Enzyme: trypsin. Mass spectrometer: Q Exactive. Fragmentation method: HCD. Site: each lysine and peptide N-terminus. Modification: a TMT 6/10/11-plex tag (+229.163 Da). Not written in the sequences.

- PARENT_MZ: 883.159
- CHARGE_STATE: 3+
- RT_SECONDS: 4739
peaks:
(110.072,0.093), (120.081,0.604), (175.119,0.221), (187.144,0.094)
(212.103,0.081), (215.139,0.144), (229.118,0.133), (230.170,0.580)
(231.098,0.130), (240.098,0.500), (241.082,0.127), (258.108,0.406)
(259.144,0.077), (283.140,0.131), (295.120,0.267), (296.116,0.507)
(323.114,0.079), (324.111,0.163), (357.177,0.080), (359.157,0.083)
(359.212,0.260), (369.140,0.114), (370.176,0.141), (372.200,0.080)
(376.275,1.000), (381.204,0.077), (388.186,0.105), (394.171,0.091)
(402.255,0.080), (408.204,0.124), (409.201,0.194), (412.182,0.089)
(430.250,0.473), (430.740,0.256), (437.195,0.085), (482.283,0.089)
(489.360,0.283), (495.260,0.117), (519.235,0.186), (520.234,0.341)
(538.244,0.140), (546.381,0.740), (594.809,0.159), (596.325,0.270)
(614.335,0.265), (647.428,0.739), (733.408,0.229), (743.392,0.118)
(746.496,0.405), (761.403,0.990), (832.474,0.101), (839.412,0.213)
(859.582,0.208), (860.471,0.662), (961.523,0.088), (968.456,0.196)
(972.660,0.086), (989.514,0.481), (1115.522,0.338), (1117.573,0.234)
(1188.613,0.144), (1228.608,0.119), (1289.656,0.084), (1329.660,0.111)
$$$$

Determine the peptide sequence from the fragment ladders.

The neutral mass calculated from the precursor m/z 883.159 and charge 3+ is 2646.455 Da.

y series, C-terminal end first, starting from the mass of water plus a proton (19.018):
y1 376.275: +357.257 = K(+229.16)
y2 489.360: +113.085 = L/I
y3 546.381: +57.021 = G
y4 647.428: +101.047 = T
y5 746.496: +99.068 = V
y6 859.582: +113.086 = L/I
y7 972.660: +113.078 = L/I
From the final y ion to the whole peptide (MH+): 1674.80 = a gap that this step does not resolve

Beginning at a proton (1.007), read the b ions from the N-terminus:
b1 359.212: +358.205 = E with the terminal +229.16
b2 430.250: +71.038 = A
b4 614.335: +184.085 = a gap that could be P + S
b5 761.403: +147.068 = F
b6 860.471: +99.068 = V
b7 989.514: +129.043 = E
b8 1117.573: +128.059 = Q
b9 1188.613: +71.040 = A
b10 1289.656: +101.043 = T

From b 1289.656, y 972.660 and the neutral mass: 386.15 = a gap that this step does not resolve

That gives EA[gap 184.085]FVEQAT[gap 386.15]LLVTGLK; these steps do not settle the rest. Any L could be I.

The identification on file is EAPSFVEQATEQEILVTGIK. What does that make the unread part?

The gap of 184.085 is PS, calculated 184.085.
The gap of 386.15 is EQE, calculated 386.144.
Its calculated mass is 2646.452 Da, and the precursor gives 2646.455.

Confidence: 99%
Fragment annotation: 120.08 [imm. F], 229.12 [internal VE], 230.17 [tag ion], 231.10 [internal TE], 240.10 [internal EQ-H2O], 258.11 [internal EQ], 357.18 [internal VEQ], 359.16 [internal TEQ], 359.21 [b1], 376.28 [y1], 402.26 [a2], 430.25 [b2], 489.36 [y2], 546.38 [y3], 596.33 [b4-H2O], 614.34 [b4], 647.43 [y4], 733.41 [a5], 743.39 [b5-H2O], 746.50 [y5], 761.40 [b5], 832.47 [a6], 859.58 [y6], 860.47 [b6], 961.52 [a7], 972.66 [y7], 989.51 [b7], 1117.57 [b8], 1188.61 [b9], 1289.66 [b10]